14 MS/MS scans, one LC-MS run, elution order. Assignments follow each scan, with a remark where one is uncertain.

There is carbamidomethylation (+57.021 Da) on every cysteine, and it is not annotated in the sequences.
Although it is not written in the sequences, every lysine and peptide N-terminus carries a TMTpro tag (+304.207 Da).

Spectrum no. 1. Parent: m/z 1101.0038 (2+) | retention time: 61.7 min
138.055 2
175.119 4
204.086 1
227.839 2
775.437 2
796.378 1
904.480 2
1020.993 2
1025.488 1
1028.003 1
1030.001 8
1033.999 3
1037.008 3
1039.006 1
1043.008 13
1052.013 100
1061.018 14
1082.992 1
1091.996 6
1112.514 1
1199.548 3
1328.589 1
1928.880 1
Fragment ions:
175.119: y1+ +R
796.378: y8+
1025.488: y10+ +QT
1112.514: y11+ +S
1199.548: y12+ +S
1328.589: y13+ +E
775.437: b5-H3PO4+
904.480: b6-H3PO4+
1052.013: parent-H3PO4++
1091.996: parent-H2O++
Proposed sequence: S[+79.9663]RTGSESSQTGTSTTSSR
Confidence in the match: 40%
Other contenders: SRTGS[+79.9663]ESSQTGTSTTSSR (confidence 35%); SRT[+79.9663]GSESSQTGTSTTSSR (confidence 15%)
Species: Homo sapiens

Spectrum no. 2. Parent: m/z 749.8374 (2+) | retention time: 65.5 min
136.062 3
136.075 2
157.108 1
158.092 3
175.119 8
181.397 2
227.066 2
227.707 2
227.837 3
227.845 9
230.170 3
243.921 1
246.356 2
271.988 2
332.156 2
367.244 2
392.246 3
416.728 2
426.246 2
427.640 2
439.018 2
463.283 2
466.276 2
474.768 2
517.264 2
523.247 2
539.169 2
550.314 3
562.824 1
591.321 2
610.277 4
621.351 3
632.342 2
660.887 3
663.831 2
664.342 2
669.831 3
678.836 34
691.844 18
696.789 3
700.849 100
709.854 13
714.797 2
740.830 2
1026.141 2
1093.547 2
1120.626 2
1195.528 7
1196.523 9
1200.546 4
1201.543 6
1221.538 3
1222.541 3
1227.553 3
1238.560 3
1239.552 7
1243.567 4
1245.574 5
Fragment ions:
175.119: y1+ +R
523.247: y5+
610.277: y6+ +S
392.246: b1+ +S
463.283: b2+ +A
550.314: b3+ +S
621.351: b4+ +A
157.108: y1-H2O+
158.092: y1-NH3+
332.156: y3-NH3+
700.849: parent-H3PO4++
740.830: parent-H2O++
Proposed sequence: SASATS[+79.9663]SSSSSR
Confidence in the match: 60%
Other contenders: SASAT[+79.9663]SSSSSSR (confidence 35%)
Species: Homo sapiens

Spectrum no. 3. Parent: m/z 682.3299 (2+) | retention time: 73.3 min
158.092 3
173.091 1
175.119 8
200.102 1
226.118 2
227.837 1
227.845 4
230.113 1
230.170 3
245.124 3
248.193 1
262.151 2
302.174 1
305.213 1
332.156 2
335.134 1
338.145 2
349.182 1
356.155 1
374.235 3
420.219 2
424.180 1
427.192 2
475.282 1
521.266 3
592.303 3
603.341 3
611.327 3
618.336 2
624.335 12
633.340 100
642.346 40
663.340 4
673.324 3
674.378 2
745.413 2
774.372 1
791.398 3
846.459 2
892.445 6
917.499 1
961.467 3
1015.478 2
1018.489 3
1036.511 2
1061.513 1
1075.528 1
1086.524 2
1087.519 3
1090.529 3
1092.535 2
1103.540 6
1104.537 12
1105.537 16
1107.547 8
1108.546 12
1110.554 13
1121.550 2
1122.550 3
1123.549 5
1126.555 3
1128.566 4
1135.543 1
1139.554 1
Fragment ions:
175.119: y1+ +R
262.151: y2+ +S
349.182: y3+ +S
420.219: y4+ +A
521.266: y5+ +T
592.303: y6+ +A
663.340: y7+ +A
791.398: y8+ +Q
892.445: y9+ +T
1015.478: b7+
158.092: y1-NH3+
245.124: y2-NH3+
332.156: y3-NH3+
774.372: y8-NH3+
475.282: b2-H3PO4+
603.341: b3-H3PO4+
674.378: b4-H3PO4+
745.413: b5-H3PO4+
846.459: b6-H3PO4+
917.499: b7-H3PO4+
633.340: parent-H3PO4++
673.324: parent-H2O++
173.091: internal AT
200.102: internal QA
230.113: internal TQ
305.213: tag ion
Proposed sequence: S[+79.9663]TQAATASSR
Confidence in the match: 99%
Species: Homo sapiens

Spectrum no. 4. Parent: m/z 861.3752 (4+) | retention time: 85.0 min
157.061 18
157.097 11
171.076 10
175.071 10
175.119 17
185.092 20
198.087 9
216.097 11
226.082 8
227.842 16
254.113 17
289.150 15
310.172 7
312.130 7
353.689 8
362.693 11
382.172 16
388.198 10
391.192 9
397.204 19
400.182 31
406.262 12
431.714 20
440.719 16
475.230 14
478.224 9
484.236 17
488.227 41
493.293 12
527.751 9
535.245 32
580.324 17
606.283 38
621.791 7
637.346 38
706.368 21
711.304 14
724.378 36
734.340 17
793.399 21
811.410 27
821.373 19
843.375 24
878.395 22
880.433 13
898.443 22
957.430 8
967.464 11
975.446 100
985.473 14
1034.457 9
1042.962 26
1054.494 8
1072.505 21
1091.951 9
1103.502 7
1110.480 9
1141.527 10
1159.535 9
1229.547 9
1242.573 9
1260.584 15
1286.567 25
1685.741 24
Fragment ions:
175.119: y1+ +R
391.192: y3+ +SE
478.224: y4+ +S
535.245: y5+ +G
606.283: y6+ +A
734.340: y7+ +Q
821.373: y8+ +S
878.395: y9+ +G
975.446: y10+ +P
488.227: y10++
1103.502: y11+ +Q
1091.951: y22++
406.262: b1+ +T
493.293: b2+ +S
580.324: b3+ +S
637.346: b4+ +G
724.378: b5+ +S
811.410: b6+ +S
898.443: b7+ +S
985.473: b8+ +S
1072.505: b9+ +S
1159.535: b10+ +S
1260.584: b11+ +T
957.430: y10-H2O+
1229.547: y13-H3PO4+
1286.567: y14-H3PO4+
1685.741: y18-H3PO4+
843.375: y18-H3PO4++
1042.962: y22-H3PO4++
706.368: b5-H2O+
793.399: b6-H2O+
880.433: b7-H2O+
967.464: b8-H2O+
1054.494: b9-H2O+
1141.527: b10-H2O+
1242.573: b11-H2O+
157.061: internal SS-H2O
157.097: internal PS-CO
175.071: internal SS
185.092: internal PS
198.087: internal SQ-H2O
216.097: internal SQ
400.182: internal PSSQ
Proposed sequence: TSSGSSSSSSTPSSQPSSQGGS[+79.9663]QPGSQAGSSER
Confidence in the match: 95%
Species: Homo sapiens

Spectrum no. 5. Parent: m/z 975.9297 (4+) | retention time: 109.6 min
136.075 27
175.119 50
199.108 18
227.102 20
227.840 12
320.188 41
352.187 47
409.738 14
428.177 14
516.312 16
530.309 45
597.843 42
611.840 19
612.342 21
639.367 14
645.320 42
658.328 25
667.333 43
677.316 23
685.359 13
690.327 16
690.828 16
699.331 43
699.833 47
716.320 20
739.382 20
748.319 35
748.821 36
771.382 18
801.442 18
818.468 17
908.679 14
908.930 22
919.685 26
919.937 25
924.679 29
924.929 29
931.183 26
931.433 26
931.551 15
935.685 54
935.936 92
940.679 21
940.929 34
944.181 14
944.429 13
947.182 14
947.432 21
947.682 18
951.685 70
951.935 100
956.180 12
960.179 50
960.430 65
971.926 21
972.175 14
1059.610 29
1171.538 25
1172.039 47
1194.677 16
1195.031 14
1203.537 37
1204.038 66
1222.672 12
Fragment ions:
175.119: y1+ +R
352.187: y6++
748.319: y13++
818.468: b4+
409.738: b4++
931.551: b5+ +L
1059.610: b6+ +Q
530.309: b6++
1222.672: b7+ +Y
611.840: b7++
685.359: b8++ +M[+15.9949]
771.382: b10++ +GD
1203.537: b19++
639.367: y6-CH4SO+
320.188: y6-CH4SO++
699.331: y13-H3PO4++
716.320: y13-CH4SO++
801.442: b4-NH3+
1195.031: b19-NH3++
1194.677: a7+
428.177: internal PESN
136.075: imm(Y)
612.342: b7++ M+1
699.833: y13-H3PO4++ M+1
748.821: y13++ M+1
1204.038: b19++ M+1
Proposed sequence: RVEELQYM[+15.9949]GDESSANSSSDPESNPTS[+79.9663]PM[+15.9949]AGRR
Confidence in the match: 80%
Other contenders: RVEELQYM[+15.9949]GDESSANSSSDPES[+79.9663]NPTSPM[+15.9949]AGRR (confidence 5%); something else (confidence 15%)
Species: Homo sapiens

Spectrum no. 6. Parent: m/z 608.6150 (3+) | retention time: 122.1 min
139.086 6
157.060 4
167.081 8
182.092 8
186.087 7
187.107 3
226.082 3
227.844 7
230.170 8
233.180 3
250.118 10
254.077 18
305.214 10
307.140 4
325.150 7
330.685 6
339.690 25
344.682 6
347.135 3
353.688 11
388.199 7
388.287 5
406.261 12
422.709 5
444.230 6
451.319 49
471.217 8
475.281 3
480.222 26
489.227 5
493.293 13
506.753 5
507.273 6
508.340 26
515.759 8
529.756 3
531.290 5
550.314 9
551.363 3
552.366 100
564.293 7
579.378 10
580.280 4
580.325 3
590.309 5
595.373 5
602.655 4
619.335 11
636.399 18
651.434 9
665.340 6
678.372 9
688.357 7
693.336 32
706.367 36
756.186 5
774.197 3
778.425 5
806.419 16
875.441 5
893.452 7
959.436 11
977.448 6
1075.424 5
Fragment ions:
451.319: y1+ +K
552.366: y2+ +T
651.434: y3+ +V
406.261: b1+ +T
493.293: b2+ +S
550.314: b3+ +G
475.281: b2-H2O+
619.335: b4-H3PO4+
706.367: b5-H3PO4+
1075.424: b8-H3PO4+
305.214: tag ion
Proposed sequence: TSGS[+79.9663]SSS[+79.9663]DVTK
Confidence in the match: 50%
Other contenders: TSGS[+79.9663]SS[+79.9663]SDVTK (confidence 20%); TSGSS[+79.9663]SS[+79.9663]DVTK (confidence 15%); TSGSS[+79.9663]S[+79.9663]SDVTK (confidence 5%)
Species: Homo sapiens

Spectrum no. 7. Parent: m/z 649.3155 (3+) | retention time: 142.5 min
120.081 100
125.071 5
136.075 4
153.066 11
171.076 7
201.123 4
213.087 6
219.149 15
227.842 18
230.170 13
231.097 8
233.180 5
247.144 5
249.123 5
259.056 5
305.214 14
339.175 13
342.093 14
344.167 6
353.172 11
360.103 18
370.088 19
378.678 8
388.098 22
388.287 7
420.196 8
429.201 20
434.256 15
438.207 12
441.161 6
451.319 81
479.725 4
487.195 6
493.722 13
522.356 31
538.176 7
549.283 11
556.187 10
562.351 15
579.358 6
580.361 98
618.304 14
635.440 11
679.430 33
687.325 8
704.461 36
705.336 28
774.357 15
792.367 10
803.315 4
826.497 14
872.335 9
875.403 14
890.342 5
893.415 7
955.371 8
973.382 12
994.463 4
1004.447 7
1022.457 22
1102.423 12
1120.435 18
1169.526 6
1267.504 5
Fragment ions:
451.319: y1+ +K
580.361: y2+ +E
679.430: y3+ +V
826.497: y4+ +F
434.256: b1+ +E
549.283: b2+ +D
803.315: b4+ +S[+79.9663]S
890.342: b5+ +S
1120.435: b7+ +TE
1267.504: b8+ +F
562.351: y2-H2O+
618.304: b3-H3PO4+
705.336: b4-H3PO4+
792.367: b5-H3PO4+
872.335: b5-H2O+
893.415: b6-H3PO4+
973.382: b6-H2O+
1022.457: b7-H3PO4+
1102.423: b7-H2O+
1169.526: b8-H3PO4+
213.087: internal TE-H2O
219.149: internal FV-CO
231.097: internal TE
247.144: internal FV
120.081: imm(F)
305.214: tag ion
Proposed sequence: EDS[+79.9663]SSTEFVEK
Confidence in the match: 90%
Other contenders: EDSS[+79.9663]STEFVEK (confidence 10%)
Species: Homo sapiens

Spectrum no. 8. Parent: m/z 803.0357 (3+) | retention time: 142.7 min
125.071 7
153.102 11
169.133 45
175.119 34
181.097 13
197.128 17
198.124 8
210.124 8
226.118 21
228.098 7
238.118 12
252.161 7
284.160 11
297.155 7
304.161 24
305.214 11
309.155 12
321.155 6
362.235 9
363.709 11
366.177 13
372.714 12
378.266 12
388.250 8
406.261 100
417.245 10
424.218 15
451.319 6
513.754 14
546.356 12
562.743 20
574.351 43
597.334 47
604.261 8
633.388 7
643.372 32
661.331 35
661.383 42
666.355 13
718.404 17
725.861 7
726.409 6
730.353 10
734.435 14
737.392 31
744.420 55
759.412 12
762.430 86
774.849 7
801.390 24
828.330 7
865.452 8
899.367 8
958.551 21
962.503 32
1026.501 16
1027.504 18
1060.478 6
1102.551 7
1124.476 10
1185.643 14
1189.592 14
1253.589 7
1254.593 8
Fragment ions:
175.119: y1+ +R
304.161: y2+ +E
417.245: y3+ +I
661.331: y5+ +PM[+15.9949]
828.330: y6+ +S[+79.9663]
899.367: y7+ +A
1124.476: y9+ +PQ
562.743: y9++
406.261: b1+ +T
574.351: b3+ +PA
661.383: b4+ +S
762.430: b5+ +T
958.551: b7+ +PV
597.334: y5-CH4SO+
730.353: y6-H3PO4+
801.390: y7-H3PO4+
1026.501: y9-H3PO4+
1060.478: y9-CH4SO+
513.754: y9-H3PO4++
604.261: y10-H3PO4++
643.372: b4-H2O+
744.420: b5-H2O+
1185.643: b10-H3PO4+
378.266: a1+
546.356: a3+
633.388: a4+
734.435: a5+
169.133: internal PV-CO
197.128: internal PV
198.124: internal PQ-CO
226.118: internal PQ
284.160: internal PVS
297.155: internal PQA
305.214: tag ion
1027.504: y9-H3PO4+ M+1
Proposed sequence: TPASTPVSGT[+79.9663]PQAS[+79.9663]PM[+15.9949]IER
Confidence in the match: 85%
Other contenders: TPASTPVS[+79.9663]GTPQAS[+79.9663]PM[+15.9949]IER (confidence 10%)
Species: Homo sapiens

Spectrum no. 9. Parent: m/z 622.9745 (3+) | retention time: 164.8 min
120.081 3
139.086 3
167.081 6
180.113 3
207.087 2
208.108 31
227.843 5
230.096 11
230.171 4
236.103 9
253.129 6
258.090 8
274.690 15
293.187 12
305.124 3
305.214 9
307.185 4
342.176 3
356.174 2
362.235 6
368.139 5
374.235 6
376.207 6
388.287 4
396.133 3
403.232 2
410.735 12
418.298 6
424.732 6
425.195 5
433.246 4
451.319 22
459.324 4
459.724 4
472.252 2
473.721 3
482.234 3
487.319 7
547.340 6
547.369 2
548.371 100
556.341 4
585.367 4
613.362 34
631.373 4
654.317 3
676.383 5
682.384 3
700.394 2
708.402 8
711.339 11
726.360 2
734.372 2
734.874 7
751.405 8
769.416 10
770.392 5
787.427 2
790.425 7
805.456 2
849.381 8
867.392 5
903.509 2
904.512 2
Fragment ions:
418.298: b1+ +L
547.340: b2+ +E
676.383: b3+ +E
790.425: b4+ +N
903.509: b5+ +L
734.372: b10-H3PO4++
305.214: tag ion
904.512: b5+ M+1
Proposed sequence: LEENLQETHS[+79.9663]AVL
Confidence in the match: 55%
Other contenders: LEENLQET[+79.9663]HSAVL (confidence 35%)
Species: Homo sapiens

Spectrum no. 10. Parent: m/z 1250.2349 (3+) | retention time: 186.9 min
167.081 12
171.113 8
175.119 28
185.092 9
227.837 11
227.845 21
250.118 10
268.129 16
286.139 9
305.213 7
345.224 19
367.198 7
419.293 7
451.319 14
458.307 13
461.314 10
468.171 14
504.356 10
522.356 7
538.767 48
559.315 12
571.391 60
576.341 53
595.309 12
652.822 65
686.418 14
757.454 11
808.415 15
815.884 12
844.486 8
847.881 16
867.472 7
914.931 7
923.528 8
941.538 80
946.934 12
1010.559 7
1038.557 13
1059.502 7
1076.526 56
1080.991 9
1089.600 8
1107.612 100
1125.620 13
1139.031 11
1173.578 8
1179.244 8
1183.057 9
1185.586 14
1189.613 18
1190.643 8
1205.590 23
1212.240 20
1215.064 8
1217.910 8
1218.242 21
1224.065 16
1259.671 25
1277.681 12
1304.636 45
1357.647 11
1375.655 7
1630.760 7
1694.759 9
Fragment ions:
175.119: y1+ +R
345.224: y3+ +GL
458.307: y4+ +L
571.391: y5+ +L
686.418: y6+ +D
757.454: y7+ +A
844.486: y8+ +S
941.538: y9+ +P
1205.590: y11+ +PS[+79.9663]
461.314: b1+ +R
576.341: b2+ +D
1076.526: b7+
538.767: b7++
1189.613: b8+ +I
595.309: b8++
923.528: y9-H2O+
1010.559: y10-H3PO4+
1107.612: y11-H3PO4+
1375.655: y13-H3PO4+
559.315: b2-NH3+
1059.502: b7-NH3+
167.081: internal PS-H2O
171.113: internal LG
185.092: internal PS
268.129: internal TPS-H2O
286.139: internal TPS
305.213: tag ion
Proposed sequence: RDPSSNDINGGM[+15.9949]EPTPSTVST[+79.9663]PS[+79.9663]PSADLLGLR
Confidence in the match: 70%
Other contenders: RDPSSNDINGGM[+15.9949]EPTPSTVS[+79.9663]TPS[+79.9663]PSADLLGLR (confidence 10%); something else (confidence 20%)

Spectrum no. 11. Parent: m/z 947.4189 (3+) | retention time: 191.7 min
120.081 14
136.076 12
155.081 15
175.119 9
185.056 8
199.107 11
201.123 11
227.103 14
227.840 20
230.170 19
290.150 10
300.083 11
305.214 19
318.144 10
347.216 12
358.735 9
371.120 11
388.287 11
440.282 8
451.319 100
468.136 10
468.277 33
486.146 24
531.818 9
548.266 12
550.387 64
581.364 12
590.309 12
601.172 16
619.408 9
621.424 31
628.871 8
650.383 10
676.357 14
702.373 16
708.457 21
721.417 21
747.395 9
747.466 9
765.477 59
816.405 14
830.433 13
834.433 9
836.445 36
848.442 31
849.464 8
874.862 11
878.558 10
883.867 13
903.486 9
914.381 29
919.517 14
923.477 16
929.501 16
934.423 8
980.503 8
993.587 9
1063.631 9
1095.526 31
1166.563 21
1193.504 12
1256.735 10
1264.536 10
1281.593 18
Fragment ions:
451.319: y1+ +K
550.387: y2+ +V
621.424: y3+ +A
708.457: y4+ +S
765.477: y5+ +G
878.558: y6+ +L
993.587: y7+ +D
468.277: b1+ +Y
581.364: b2+ +L
934.423: b5+ +S[+79.9663]AD
1193.504: b8+ +SGD
1264.536: b9+ +A
747.466: y5-H2O+
650.383: b3-H3PO4+
721.417: b4-H3PO4+
836.445: b5-H3PO4+
923.477: b6-H3PO4+
980.503: b7-H3PO4+
1095.526: b8-H3PO4+
1166.563: b9-H3PO4+
1281.593: b10-H3PO4+
440.282: a1+
136.076: imm(Y)
305.214: tag ion
Proposed sequence: YLS[+79.9663]ADSGDADDS[+79.9663]DADLGSAVK
Confidence in the match: 99%
Species: Homo sapiens

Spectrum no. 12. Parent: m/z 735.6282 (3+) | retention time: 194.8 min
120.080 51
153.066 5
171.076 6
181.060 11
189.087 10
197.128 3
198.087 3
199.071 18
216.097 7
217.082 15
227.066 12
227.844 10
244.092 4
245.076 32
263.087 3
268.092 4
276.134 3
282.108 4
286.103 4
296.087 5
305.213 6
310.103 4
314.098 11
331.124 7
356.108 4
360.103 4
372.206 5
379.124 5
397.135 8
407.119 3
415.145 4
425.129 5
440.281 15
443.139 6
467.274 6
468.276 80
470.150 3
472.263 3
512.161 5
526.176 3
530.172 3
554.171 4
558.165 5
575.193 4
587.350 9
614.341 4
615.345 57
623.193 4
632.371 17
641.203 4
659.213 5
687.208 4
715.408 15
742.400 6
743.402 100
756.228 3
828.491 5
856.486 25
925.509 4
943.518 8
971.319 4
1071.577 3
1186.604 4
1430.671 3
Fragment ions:
263.087: y2+ +ED
468.276: b1+ +Y
615.345: b2+ +F
743.402: b3+ +Q
856.486: b4+ +I
943.518: b5+ +S
1071.577: b6+ +Q
1186.604: b7+ +D
1430.671: b9+ +ED
245.076: y2-H2O+
925.509: b5-H2O+
440.281: a1+
587.350: a2+
715.408: a3+
828.491: a4+
189.087: internal ES-CO
198.087: internal SQ-H2O
199.071: internal ES-H2O
216.097: internal SQ
217.082: internal ES
244.092: internal QD
276.134: internal FQ
331.124: internal SQD
360.103: internal DED
120.080: imm(F)
305.213: tag ion
Proposed sequence: YFQISQDEDES[+79.9663]ESED
Confidence in the match: 60%
Other contenders: YFQISQDEDESES[+79.9663]ED (confidence 35%)
Species: Homo sapiens

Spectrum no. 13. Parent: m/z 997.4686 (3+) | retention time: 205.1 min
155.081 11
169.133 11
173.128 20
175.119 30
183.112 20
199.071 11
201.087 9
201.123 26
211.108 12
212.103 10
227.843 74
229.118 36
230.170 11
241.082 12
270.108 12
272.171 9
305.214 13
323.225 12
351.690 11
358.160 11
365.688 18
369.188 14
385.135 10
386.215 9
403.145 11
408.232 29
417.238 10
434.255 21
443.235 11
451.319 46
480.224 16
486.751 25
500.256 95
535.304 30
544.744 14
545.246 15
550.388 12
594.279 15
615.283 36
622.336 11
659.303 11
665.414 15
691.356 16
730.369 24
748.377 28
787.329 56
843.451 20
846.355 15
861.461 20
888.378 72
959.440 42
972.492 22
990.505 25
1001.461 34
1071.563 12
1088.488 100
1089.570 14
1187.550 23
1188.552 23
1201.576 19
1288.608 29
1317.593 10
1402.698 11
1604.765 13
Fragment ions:
175.119: y1+ +R
386.215: y3+ +PN
443.235: y4+ +G
500.256: y5+ +G
615.283: y6+ +D
787.329: y8+ +GD
888.378: y9+ +T
1001.461: y10+ +L
1201.576: y12+ +LS
1288.608: y13+ +S
434.255: b1+ +E
535.304: b2+ +T
622.336: b3+ +S
846.355: b5+ +S[+79.9663]G
959.440: b6+ +I
1088.488: b7+ +E
1187.550: b8+ +V
369.188: y3-NH3+
691.356: b4-H3PO4+
748.377: b5-H3PO4+
861.461: b6-H3PO4+
990.505: b7-H3PO4+
1089.570: b8-H3PO4+
155.081: internal GP
173.128: internal LS-CO
183.112: internal LS-H2O
201.087: internal EA
201.123: internal LS
211.108: internal EV-H2O
212.103: internal PN
229.118: internal EV
358.160: internal EVE
403.145: internal EASD
305.214: tag ion
1188.552: b8+ M+1
Proposed sequence: ETSS[+79.9663]GIEVEASDLSLSLTGDDGGPNR
Confidence in the match: 90%
Other contenders: ETS[+79.9663]SGIEVEASDLSLSLTGDDGGPNR (confidence 5%)
Species: Homo sapiens

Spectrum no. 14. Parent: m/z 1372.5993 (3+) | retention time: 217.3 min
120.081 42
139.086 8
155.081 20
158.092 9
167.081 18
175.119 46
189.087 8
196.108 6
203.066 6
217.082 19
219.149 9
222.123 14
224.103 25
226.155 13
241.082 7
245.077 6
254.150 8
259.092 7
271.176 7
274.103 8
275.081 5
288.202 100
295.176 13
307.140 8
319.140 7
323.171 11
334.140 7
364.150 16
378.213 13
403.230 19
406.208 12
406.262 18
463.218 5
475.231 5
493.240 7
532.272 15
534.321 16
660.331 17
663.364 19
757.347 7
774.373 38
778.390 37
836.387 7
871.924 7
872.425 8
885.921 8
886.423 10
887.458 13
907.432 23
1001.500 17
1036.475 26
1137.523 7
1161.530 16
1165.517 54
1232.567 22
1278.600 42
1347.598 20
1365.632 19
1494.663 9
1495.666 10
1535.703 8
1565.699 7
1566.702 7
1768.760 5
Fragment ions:
175.119: y1+ +R
288.202: y2+ +L
403.230: y3+ +D
532.272: y4+ +E
660.331: y5+ +Q
774.373: y6+ +N
887.458: y7+ +L
1001.500: y8+ +N
1161.530: y9+ +C
1232.567: y10+ +A
1347.598: y11+ +D
1494.663: y12+ +F
1565.699: y13+ +A
406.262: b1+ +T
534.321: b2+ +Q
663.364: b3+ +E
778.390: b4+ +D
907.432: b5+ +E
1036.475: b6+ +E
1165.517: b7+ +E
1278.600: b8+ +I
1365.632: b9+ +S
158.092: y1-NH3+
271.176: y2-NH3+
757.347: y6-NH3+
1535.703: b11-H3PO4+
1137.523: a7+
155.081: internal PG
189.087: internal ST
203.066: internal SD
217.082: internal SE
241.082: internal EE-H2O
245.077: internal ED
254.150: internal PGV
259.092: internal EE
274.103: internal SDA
275.081: internal CN
334.140: internal DAF
364.150: internal SEF
463.218: internal VSEF
120.081: imm(F)
1495.666: y12+ M+1
1566.702: y13+ M+1
Proposed sequence: TQEDEEEISTS[+79.9663]PGVSEFVSDAFDACNLNQEDLR
Confidence in the match: 70%
Other contenders: TQEDEEEISTSPGVS[+79.9663]EFVSDAFDACNLNQEDLR (confidence 10%); TQEDEEEISTSPGVSEFVS[+79.9663]DAFDACNLNQEDLR (confidence 10%); TQEDEEEIST[+79.9663]SPGVSEFVSDAFDACNLNQEDLR (confidence 5%)
Species: Homo sapiens

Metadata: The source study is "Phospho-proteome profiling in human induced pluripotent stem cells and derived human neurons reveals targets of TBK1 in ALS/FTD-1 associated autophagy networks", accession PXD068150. Taxon: Homo sapiens. Sample details: method: TMTpro 18-plex, Orbitrap HCD MS2. The enzyme used for digestion was trypsin. Fragment ions were generated by HCD.